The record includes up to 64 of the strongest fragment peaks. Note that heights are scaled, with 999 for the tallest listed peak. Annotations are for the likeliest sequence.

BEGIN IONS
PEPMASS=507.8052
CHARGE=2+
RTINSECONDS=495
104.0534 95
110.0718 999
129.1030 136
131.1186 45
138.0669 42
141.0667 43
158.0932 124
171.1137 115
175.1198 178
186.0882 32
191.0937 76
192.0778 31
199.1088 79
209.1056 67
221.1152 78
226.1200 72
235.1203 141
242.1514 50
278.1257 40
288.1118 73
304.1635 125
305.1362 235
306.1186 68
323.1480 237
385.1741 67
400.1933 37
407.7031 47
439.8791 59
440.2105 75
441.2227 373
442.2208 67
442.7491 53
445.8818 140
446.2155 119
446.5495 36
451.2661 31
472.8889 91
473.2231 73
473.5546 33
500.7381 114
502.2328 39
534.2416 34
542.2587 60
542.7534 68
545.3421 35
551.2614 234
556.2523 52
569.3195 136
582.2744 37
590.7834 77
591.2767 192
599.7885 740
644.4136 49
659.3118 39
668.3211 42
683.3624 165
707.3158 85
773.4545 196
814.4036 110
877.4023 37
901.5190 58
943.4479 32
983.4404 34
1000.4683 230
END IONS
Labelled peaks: y4 (545.34), y5 (644.41), y6 (773.45), y7 (901.52), y7++ (451.27), b2 (242.15), y1-H2O (129.10), y7-NH3++ (442.75)
Proposed sequence: IQEVLREK
Posterior probability: 0.90
Precursor error: +8.8 ppm
Bond coverage: 4 of 7
Order taken from the database: L5-K8

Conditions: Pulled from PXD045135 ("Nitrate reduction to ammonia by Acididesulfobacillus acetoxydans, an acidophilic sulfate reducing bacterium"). The specimen is from Acididesulfobacillus acetoxydans. Proteins were proteolysed with trypsin. The measurements used Orbitrap Exploris 480 as the mass spectrometer and HCD for fragmentation.